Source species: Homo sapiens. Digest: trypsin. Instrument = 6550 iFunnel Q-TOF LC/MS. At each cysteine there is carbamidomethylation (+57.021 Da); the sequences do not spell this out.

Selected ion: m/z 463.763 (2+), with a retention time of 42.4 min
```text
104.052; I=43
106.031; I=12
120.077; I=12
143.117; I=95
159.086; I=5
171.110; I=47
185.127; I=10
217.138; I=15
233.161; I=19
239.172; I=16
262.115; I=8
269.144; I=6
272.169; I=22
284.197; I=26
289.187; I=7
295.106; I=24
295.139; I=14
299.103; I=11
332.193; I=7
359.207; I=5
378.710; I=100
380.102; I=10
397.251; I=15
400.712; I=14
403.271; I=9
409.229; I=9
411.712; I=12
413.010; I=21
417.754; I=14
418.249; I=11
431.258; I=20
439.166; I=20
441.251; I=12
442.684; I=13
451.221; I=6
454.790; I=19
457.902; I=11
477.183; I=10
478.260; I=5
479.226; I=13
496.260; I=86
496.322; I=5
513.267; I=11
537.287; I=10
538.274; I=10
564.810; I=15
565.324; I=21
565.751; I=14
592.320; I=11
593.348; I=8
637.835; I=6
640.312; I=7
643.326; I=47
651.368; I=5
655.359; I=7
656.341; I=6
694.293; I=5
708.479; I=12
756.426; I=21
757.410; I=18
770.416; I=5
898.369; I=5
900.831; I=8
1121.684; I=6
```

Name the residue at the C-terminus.
Arginine (R).

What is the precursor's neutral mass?
925.511 Da, the result of (m/z minus 1.00728) times 2.

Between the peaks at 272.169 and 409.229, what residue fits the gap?
Observed difference: 137.060. Matching residue: histidine (H). Residue mass: 137.059.

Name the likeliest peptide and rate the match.
GILFSHPR 95%

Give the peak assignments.
imm. F	120.077
a2	143.117
b2	171.110
y2	272.169
b3	284.197
y6(2+)	378.710
a4	403.271
y3	409.229
b4	431.258
y4-H2O	478.260
y4-NH3	479.226
y4	496.260
y5	643.326
b6	655.359
y6	756.426